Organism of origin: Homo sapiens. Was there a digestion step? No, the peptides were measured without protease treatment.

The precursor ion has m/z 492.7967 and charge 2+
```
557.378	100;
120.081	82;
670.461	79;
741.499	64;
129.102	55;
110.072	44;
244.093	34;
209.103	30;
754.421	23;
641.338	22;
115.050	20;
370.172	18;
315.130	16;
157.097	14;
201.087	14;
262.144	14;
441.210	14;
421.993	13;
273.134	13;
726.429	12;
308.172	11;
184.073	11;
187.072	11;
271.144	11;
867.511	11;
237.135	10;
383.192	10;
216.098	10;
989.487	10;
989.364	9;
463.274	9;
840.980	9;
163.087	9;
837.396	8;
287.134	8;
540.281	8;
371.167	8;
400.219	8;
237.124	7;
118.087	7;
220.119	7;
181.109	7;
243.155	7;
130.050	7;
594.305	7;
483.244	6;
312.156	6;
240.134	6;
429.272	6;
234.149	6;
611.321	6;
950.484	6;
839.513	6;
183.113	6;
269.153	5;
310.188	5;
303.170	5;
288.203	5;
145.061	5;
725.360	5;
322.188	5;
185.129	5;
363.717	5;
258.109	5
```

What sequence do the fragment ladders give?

A neutral mass of 983.579 Da follows from the precursor at m/z 492.7967 with charge 2+.

Stepping through the y ions from the C-terminus, beginning from water plus a proton (19.018):
y1 118.087: +99.069 = V
y(n) 557.378: +439.291 = a gap, left open
y(n) 670.461: +113.083 = L/I
y(n) 741.499: +71.038 = A
What remains between the final y ion and the whole peptide (MH+)? 243.09 = a gap consistent with D + Q, or E + N, or G + W

Take a proton (1.007) as the start and read the b series from the N-terminus:
b(n) 115.050: +114.043 = possibly N, or G + G
b(n) 244.093: +129.043 = E
b(n) 315.130: +71.037 = A
b(n) 641.338: +326.208 = a gap, left open
b(n) 754.421: +113.083 = L/I
b(n) 867.511: +113.090 = L/I
Remaining mass between the last b ion and MH+ - H2O: 99.06 = V

Given the precursor mass, the b ion at 641.338 and the y ion at 557.378 break bonds that are 213.12 apart: a gap consistent with G + R, or N + V

So far the sequence reads <114.043>EAL<213.12>LLV, with masses in place of the unread parts. L stands for leucine or isoleucine, which have the same mass.

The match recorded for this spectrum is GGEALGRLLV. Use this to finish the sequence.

The gap of 114.043 is GG, calculated 114.043.
The gap of 213.12 is GR, calculated 213.123.
The whole peptide comes to 983.576 Da, against 983.579 measured.

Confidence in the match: 0.99
Peak annotations: y5 at 557.378, y6 at 670.461, y7 at 741.499, b3 at 244.093, b8 at 754.421, b7 at 641.338, b2 at 115.050, b4 at 315.130, a8 at 726.429, b9 at 867.511, a3 at 216.098, a4 at 287.134, y1 at 118.087, a9 at 839.513, int(GEA) at 258.109